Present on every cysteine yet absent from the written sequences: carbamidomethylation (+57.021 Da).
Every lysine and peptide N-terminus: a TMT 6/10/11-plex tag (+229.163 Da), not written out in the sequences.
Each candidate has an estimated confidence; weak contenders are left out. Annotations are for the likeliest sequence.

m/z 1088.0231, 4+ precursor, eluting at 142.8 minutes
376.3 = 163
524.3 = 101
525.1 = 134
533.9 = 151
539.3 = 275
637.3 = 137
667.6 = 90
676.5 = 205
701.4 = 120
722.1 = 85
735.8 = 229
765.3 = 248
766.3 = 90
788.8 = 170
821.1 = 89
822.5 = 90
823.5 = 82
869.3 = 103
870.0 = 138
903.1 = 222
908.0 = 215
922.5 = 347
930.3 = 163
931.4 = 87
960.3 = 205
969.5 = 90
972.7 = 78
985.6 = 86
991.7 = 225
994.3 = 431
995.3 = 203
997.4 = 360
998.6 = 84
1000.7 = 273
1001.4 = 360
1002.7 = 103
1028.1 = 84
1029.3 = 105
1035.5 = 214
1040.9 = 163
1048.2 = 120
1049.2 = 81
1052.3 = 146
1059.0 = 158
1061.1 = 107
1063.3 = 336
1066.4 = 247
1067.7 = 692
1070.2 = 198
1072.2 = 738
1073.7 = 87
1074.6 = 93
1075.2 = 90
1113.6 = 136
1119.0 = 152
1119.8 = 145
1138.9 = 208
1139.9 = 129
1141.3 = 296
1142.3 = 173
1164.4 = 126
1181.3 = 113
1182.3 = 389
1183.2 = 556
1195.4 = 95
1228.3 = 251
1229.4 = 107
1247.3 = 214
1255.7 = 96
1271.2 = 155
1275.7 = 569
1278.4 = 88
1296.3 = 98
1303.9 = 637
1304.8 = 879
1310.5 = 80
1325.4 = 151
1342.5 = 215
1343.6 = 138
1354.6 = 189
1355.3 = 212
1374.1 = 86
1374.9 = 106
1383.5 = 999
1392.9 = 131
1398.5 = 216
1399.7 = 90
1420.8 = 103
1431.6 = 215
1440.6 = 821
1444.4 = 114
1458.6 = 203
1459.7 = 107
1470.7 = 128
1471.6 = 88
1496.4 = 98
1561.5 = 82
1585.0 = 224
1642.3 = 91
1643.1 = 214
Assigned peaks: 539.3 (y_2+), 1066.4 (y_6+), 1181.3 (y_7+), 1310.5 (y_8+), 908.0 (y_10++), 972.7 (y_11++), 1182.3 (y_15++), 1247.3 (y_16++), 1275.7 (y_17++), 1303.9 (y_18++), 1354.6 (y_19++), 1383.5 (y_20++), 922.5 (y_20+++), 1440.6 (y_21++), 524.3 (b_2+), 637.3 (b_3+), 765.3 (b_4+), 994.3 (b_7+), 1141.3 (b_8+), 1228.3 (b_9+), 1342.5 (b_10+), 1470.7 (b_11+), 1642.3 (b_26++), 766.3 (b_4+ isotope), 995.3 (b_7+ isotope), 1142.3 (b_8+ isotope), 1229.4 (b_9+ isotope), 1343.6 (b_10+ isotope), 1471.6 (b_11+ isotope)
Putative peptide: FM[Oxidation]IQGGDFSNQNGTGGESIYGEKFEDENFHYK (prob. 0.99)
Elemental formula: C185[13C]12H285N44[15N]3O62S
Mass error: +0.1 ppm
Explained intensity: 38%
Bond coverage: 20 of 31
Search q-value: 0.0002
Taxon: Homo sapiens
Neutral mass: 4348.063 Da
Residues the ladder does not order: F1-M2, G5-D7, S18-G21, K23-F24, E27-H30, Y31-K32

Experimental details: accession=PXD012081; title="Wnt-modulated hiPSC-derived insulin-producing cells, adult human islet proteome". The sample comes from Homo sapiens. Sample conditions: run type: fraction series; material: hiPSC-derived pancreatic endocrine cells and adult pancreatic islets (mixed in TMT pool); extract: basic pH reversed-phase peptide fraction. The sample was digested using trypsin. The measurements used Orbitrap Fusion as the mass spectrometer and CID for fragmentation. Fragment tolerance: 0.5 m/z.